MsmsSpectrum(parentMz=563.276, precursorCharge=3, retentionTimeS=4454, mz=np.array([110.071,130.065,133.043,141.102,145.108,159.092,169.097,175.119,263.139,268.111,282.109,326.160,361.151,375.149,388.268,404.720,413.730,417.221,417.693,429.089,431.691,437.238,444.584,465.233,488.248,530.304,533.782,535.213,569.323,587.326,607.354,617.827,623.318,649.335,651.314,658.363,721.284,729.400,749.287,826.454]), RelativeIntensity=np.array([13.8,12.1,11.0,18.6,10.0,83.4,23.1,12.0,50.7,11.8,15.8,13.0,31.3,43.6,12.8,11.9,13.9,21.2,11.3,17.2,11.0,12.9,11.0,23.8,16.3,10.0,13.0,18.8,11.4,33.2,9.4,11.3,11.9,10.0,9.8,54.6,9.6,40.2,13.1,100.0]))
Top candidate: [iTRAQ4plex]-GS[Phospho]GHWLPAAGLAGNR (prob. 0.99)
Modified residues: an iTRAQ 4-plex tag on the N-terminus and phosphorylation on S2 | Formula: C68[13C]3H111N23[15N]O22P | Theoretical neutral mass: 1686.8113 Da | Protein match: Inactive tyrosine-protein kinase PRAG1 (PRAG1, Q86YV5) | Location: 888-902 | Observed mass: 1686.806 Da | Order not shown by the fragments: G1-H4, A12-N14
Peak annotations:
826.45: y9
159.09: W immonium
658.36: y7
375.15: b5++
729.40: y8
587.33: y6
465.23: b4-H3PO4
169.10: int PA
417.22: y4
141.10: int PA-CO
282.11: b4++
413.73: y9++
110.07: H immonium
749.29: b5
326.16: b5-H3PO4++
175.12: y1
431.69: b6++
530.30: y5
145.11: whole tag
651.31: b5-H3PO4
721.28: a5

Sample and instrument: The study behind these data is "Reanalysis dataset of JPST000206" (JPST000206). Species of origin: Homo sapiens. Protein cleavage by trypsin. Which instrument? LTQ Orbitrap Velos.